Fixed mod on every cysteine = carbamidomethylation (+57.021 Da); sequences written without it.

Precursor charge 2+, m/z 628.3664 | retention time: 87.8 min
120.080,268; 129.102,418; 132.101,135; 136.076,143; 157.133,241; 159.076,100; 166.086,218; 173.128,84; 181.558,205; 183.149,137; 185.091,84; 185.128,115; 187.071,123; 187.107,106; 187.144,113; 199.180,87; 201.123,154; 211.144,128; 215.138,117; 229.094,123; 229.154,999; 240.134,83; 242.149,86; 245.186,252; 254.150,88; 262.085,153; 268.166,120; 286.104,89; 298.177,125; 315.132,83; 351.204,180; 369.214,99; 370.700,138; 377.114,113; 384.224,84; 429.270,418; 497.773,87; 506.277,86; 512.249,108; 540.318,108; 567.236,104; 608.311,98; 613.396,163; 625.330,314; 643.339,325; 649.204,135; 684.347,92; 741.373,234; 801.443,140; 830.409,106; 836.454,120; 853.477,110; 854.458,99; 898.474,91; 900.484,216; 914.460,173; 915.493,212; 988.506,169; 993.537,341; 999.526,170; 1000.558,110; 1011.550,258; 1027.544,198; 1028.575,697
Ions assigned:
| m/z | ion |
|---|---|
| 132.101 | y1 |
| 159.076 | a2 |
| 187.071 | b2 |
| 245.186 | y2 |
| 268.166 | internal PIG |
| 298.177 | internal SIP |
| 315.132 | b3 |
| 369.214 | internal PIGT |
| 370.700 | b7++ |
| 506.277 | b10++ |
| 512.249 | b5-H2O |
| 613.396 | y6 |
| 625.330 | b6-H2O |
| 643.339 | b6 |
| 836.454 | b8-NH3 |
| 853.477 | b8 |
| 993.537 | b10-H2O |
| 1011.550 | b10 |
Putative peptide: DAQKSIPIGTIL [99%]
Formula: C56H98N14O18
Bonds covered: 7 of 11
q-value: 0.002
From protein: Solute carrier family 12 member 6 (SLC12A6, Q9UHW9)
Observed mass: 1254.718 Da
Termini: one end was not made by the enzyme

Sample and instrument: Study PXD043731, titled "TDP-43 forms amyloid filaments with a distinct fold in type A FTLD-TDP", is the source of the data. Taxonomy: Homo sapiens. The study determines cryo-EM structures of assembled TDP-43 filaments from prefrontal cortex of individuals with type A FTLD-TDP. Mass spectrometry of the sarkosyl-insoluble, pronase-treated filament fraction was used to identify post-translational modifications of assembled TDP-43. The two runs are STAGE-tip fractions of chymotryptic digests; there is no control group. Digestion enzyme: chymotrypsin. Precursors were fragmented using HCD; instrument: Orbitrap Eclipse.